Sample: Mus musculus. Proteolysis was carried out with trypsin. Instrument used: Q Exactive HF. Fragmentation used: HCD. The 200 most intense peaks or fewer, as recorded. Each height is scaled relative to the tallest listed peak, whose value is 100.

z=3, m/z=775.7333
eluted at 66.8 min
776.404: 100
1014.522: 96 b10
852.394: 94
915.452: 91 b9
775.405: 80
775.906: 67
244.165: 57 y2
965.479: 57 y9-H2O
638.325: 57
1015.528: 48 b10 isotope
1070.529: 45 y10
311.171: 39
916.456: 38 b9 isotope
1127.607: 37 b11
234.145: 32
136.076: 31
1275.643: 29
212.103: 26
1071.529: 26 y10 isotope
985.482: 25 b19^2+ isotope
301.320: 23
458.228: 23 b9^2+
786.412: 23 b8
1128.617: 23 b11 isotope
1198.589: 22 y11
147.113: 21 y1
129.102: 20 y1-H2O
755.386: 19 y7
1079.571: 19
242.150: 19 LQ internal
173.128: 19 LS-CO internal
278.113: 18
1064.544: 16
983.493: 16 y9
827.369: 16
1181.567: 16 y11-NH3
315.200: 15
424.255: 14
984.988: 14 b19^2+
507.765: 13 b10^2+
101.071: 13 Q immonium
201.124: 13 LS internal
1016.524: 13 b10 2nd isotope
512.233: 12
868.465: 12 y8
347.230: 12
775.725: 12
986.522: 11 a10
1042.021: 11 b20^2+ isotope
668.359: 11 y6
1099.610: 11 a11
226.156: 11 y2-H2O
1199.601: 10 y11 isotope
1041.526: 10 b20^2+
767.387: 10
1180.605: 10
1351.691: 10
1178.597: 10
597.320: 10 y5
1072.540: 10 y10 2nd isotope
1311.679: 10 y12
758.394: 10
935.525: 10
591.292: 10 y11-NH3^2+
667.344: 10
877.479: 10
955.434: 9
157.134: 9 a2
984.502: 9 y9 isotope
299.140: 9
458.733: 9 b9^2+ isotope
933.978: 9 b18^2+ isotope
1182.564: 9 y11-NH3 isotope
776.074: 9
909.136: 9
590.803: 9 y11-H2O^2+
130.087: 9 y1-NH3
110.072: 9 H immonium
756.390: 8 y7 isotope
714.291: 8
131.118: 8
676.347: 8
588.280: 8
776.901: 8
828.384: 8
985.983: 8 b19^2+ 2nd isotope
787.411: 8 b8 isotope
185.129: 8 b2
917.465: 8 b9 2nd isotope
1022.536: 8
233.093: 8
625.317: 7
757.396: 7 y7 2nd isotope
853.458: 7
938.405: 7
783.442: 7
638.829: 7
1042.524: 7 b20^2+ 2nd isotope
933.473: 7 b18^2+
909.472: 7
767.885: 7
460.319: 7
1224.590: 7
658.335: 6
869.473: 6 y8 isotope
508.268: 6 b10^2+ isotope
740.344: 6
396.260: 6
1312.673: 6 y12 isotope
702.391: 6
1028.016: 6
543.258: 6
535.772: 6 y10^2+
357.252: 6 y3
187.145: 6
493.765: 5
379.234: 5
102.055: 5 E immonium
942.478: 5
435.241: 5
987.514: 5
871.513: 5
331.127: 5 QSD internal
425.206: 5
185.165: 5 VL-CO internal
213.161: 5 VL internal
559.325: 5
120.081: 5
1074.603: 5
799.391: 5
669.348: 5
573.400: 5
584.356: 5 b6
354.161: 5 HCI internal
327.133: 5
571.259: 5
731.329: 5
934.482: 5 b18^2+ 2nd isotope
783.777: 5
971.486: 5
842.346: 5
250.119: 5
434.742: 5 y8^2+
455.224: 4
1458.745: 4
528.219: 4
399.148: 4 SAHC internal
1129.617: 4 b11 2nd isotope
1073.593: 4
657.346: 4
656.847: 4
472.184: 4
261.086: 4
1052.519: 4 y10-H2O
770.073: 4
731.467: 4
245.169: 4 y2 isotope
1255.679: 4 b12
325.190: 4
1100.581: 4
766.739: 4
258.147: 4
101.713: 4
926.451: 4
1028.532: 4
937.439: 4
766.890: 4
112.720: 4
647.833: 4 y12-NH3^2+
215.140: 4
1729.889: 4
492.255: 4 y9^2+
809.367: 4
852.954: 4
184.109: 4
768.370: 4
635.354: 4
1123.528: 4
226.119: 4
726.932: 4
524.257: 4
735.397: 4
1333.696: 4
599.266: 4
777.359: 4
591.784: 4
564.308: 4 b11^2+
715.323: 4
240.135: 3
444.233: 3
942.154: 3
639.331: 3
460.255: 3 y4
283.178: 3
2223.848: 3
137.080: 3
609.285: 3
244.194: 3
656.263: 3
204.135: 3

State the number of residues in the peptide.
The peptide has 22 residues.

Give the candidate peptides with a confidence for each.
- ALARATSDEVLQSDLSAHCIPK: 99%

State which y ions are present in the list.
y1, y2, y3, y4, y5, y6, y7, y8, y9, y10, y11 and y12.

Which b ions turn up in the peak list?
b2, b6, b8, b9, b10, b11, b12, b18, b19 and b20.

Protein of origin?
Protein phosphatase 1E (Ppm1e, Q80TL0), residues 161 to 182.